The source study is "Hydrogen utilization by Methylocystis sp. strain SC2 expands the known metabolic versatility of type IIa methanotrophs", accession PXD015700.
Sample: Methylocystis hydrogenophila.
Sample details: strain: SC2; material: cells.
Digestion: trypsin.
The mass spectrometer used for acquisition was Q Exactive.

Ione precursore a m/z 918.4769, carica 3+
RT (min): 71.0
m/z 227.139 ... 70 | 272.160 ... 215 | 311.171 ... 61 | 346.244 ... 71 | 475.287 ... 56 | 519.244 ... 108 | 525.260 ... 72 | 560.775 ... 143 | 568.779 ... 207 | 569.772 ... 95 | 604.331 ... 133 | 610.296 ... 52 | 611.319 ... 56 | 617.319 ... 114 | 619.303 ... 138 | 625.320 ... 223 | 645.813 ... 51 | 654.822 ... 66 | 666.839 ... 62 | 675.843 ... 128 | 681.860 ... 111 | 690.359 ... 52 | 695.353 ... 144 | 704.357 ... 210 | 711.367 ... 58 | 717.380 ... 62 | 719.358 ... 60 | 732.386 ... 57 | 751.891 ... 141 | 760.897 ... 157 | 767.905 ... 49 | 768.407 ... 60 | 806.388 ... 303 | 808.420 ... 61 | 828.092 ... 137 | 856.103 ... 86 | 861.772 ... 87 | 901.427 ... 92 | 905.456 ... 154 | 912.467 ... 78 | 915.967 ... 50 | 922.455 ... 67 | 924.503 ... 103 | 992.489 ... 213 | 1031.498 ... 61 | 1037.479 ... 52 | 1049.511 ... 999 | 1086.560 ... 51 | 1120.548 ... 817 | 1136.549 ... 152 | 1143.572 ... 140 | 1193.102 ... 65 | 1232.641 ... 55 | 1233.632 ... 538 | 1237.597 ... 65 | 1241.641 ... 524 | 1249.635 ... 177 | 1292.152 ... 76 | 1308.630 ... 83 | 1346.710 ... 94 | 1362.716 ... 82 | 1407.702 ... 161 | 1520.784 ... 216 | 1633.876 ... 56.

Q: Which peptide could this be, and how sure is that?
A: VATPVNWRPGDDVIIAGSVSDEEAKK, 0.99

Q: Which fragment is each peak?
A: 272.16 -> b3, 311.17 -> int. PVN, 346.24 -> y3, 475.29 -> y4, 525.26 -> y10++, 560.78 -> y11++, 604.33 -> y5, 617.32 -> y12++, 645.81 -> b12-H2O++, 654.82 -> b12++, 695.35 -> b13-H2O++, 704.36 -> b13++, 719.36 -> y6, 751.89 -> b14-H2O++, 760.90 -> b14++, 768.41 -> b7, 806.39 -> y7, 828.09 -> y23+++, 861.77 -> y24+++, 905.46 -> y8, 912.47 -> precursor-H2O+++, 915.97 -> b18-H2O++, 924.50 -> b8, 992.49 -> y9, 1031.50 -> y10-H2O, 1049.51 -> y10, 1086.56 -> y20++, 1120.55 -> y11, 1143.57 -> y21++, 1193.10 -> y22++, 1232.64 -> y23-H2O++, 1233.63 -> y12, 1241.64 -> y23++, 1292.15 -> y24++, 1308.63 -> b12, 1346.71 -> y13, 1407.70 -> b13, 1520.78 -> b14, 1633.88 -> b15